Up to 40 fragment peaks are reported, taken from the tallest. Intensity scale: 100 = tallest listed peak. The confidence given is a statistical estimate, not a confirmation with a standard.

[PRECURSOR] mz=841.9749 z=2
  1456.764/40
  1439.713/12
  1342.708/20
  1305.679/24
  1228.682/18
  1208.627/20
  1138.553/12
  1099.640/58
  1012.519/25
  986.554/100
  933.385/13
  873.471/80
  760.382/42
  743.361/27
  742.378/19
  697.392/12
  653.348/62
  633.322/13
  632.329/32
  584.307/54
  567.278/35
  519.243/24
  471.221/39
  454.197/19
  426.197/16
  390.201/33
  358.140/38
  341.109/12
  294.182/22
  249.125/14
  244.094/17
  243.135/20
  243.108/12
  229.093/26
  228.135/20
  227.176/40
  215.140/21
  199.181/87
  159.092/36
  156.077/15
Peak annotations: y_3 390.201 | y_4 519.243 | y_5 632.329 | y_6 760.382 | y_7 873.471 | y_8 986.554 | y_9 1099.640 | y_10 1228.682 | y_12 1456.764 | b_2 227.176 | b_5 584.307 | b_6 697.392 | y_6-H2O 742.378 | y_6-NH3 743.361 | b_5-NH3 567.278 | a_2 199.181 | internal EI-CO 215.140 | internal IN 228.135 | internal NN 229.093 | internal EI 243.135 | internal NE 244.094 | internal NNE 358.140 | internal INNE 471.221
Best candidate: IINNEIIIQLENEK (prob. 99%)
Formula: C74H127N19O25; Bond coverage: 9 of 13; Neutral mass: 1681.935 Da; Residues whose order the peaks leave open: N12-K14

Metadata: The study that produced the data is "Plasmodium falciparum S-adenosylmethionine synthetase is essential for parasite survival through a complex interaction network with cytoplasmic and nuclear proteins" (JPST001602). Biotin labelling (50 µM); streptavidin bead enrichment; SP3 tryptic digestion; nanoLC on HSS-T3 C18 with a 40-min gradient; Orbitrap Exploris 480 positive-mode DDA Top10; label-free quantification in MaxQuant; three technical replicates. Proteins were proteolysed with trypsin. The peptide ions were fragmented by HCD.